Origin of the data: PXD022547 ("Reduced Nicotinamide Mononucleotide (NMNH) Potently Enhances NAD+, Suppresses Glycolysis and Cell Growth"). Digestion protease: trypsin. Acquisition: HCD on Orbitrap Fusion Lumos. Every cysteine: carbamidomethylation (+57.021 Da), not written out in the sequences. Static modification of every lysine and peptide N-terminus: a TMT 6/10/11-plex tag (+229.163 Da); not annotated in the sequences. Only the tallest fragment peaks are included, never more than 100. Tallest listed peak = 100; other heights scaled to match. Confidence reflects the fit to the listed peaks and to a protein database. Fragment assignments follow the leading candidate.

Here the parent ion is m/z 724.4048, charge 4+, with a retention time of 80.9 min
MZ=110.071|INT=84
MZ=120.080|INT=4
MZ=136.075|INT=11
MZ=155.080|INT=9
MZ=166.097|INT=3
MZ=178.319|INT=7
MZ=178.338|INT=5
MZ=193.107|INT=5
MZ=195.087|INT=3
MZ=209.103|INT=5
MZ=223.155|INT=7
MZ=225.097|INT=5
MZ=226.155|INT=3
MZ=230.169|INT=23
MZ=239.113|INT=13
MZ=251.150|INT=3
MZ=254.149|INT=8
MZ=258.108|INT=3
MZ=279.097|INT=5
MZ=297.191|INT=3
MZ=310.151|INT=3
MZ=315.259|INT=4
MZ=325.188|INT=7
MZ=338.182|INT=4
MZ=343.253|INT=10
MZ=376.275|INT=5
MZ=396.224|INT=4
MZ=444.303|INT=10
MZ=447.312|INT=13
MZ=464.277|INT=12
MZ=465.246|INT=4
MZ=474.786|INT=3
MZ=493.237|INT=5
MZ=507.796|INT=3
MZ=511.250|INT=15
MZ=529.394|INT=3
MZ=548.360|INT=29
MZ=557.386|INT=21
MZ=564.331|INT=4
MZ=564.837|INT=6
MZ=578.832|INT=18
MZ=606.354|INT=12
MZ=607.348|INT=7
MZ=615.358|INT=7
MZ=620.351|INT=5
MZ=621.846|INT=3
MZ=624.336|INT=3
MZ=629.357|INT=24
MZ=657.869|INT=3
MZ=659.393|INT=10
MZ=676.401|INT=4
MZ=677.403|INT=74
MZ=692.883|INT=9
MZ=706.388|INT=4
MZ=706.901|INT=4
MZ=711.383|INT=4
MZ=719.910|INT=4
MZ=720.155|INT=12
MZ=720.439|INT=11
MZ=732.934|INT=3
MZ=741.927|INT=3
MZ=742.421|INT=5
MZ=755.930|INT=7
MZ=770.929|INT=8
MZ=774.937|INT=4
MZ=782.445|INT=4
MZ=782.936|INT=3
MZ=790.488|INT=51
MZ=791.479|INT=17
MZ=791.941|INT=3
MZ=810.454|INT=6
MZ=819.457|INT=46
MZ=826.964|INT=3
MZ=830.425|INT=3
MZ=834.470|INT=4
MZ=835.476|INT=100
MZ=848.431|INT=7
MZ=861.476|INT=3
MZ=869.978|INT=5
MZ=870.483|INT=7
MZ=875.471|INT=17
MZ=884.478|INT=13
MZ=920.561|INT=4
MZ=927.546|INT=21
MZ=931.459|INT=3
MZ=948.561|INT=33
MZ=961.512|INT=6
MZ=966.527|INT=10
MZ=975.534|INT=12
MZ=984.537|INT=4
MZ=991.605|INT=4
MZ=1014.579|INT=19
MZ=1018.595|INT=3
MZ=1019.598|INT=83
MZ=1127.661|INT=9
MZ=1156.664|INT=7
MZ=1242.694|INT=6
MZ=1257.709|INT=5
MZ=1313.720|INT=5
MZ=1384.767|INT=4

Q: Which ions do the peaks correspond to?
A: [(447.31, "y2"), (548.36, "y3"), (677.40, "y4"), (790.49, "y5"), (927.55, "y6"), (464.28, "y6^2+"), (1014.58, "y7"), (507.80, "y7^2+"), (1127.66, "y8"), (564.33, "y8^2+"), (1242.69, "y9"), (621.85, "y9^2+"), (1313.72, "y10"), (1384.77, "y11"), (692.88, "y11^2+"), (742.42, "y12^2+"), (770.93, "y13^2+"), (819.46, "y14^2+"), (869.98, "y15^2+"), (343.25, "b1"), (444.30, "b2"), (557.39, "b3"), (835.48, "b5"), (948.56, "b6"), (1019.60, "b7"), (1156.66, "b8"), (578.83, "b8^2+"), (1257.71, "b9"), (629.36, "b9^2+"), (706.39, "b11^2+"), (755.93, "b12^2+"), (826.96, "b14^2+"), (884.48, "b15^2+"), (984.54, "b17^2+"), (659.39, "y4-H2O"), (810.45, "y14-H2O^2+"), (861.48, "y15-NH3^2+"), (620.35, "b9-H2O^2+"), (782.45, "b13-H2O^2+"), (875.47, "b15-H2O^2+"), (975.53, "b17-H2O^2+"), (315.26, "a1"), (529.39, "a3"), (920.56, "a6"), (991.61, "a7"), (719.91, "precursor-H2O^4+"), (720.16, "precursor-NH3^4+"), (155.08, "int. PG"), (209.10, "int. AH"), (223.16, "int. HI-CO"), (225.10, "int. SH"), (239.11, "int. HT"), (251.15, "int. HI"), (254.15, "int. PGV"), (258.11, "int. AAD"), (279.10, "int. YD"), (310.15, "int. AHT"), (325.19, "int. PGVA"), (338.18, "int. LSH"), (396.22, "int. PGVAA"), (511.25, "int. PGVAAD"), (110.07, "imm H"), (136.08, "imm Y"), (230.17, "tag ion"), (870.48, "y15^2+ 13C")]

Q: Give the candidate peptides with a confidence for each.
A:
#1 LTLYDIAHTPGVAADLSHIETKA | confident, 99%

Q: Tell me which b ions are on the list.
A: b1, b2, b3, b5, b6, b7, b8, b9, b11, b12, b14, b15 and b17.

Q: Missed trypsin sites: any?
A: 1 missed: after K22.